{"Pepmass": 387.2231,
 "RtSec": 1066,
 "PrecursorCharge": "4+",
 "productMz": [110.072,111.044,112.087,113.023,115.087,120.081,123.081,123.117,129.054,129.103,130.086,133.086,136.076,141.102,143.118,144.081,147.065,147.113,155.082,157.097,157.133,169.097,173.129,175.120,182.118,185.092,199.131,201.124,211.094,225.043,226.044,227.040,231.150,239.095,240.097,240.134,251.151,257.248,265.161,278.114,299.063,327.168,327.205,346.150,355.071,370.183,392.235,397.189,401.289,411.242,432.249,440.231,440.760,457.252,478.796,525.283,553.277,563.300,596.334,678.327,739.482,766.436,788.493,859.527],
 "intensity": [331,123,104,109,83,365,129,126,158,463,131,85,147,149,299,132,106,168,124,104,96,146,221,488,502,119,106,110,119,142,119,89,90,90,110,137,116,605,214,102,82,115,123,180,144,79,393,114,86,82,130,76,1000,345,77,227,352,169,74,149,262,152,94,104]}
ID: KYGGFIPGIRPGQR
P(correct): 90%
Modified residues: none
Elemental formula: C71H112N22O17
Share of listed intensity explained: 33%
Bonds covered: 5 of 13
Order not fixed by the main ion series: K1-F5, G8-R10, P11-Q13
Ions assigned:
- 440.760: y8^2+
- 175.120: y1
- 392.235: y7^2+
- 120.081: immonium F
- 553.277: b5
- 457.252: y4
- 525.283: a5
- 766.436: y7-NH3
- 136.076: immonium Y
- 432.249: y8-NH3^2+
- 112.087: immonium R-NH3
- 278.114: internal YGG
- 440.231: y4-NH3

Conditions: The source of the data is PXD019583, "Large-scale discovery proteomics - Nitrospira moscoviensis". The sample analysed here came from Nitrospira moscoviensis. The sample: strain: M-1; genome: NZ_CP011801.1; material: cells; medium: NOB mineral salts medium with nitrite; setting: membrane bioreactor, steady state; extract: membrane protein fraction (DDM solubilised). Enzymatic digestion was performed using trypsin. The instrument in this experiment was Q Exactive.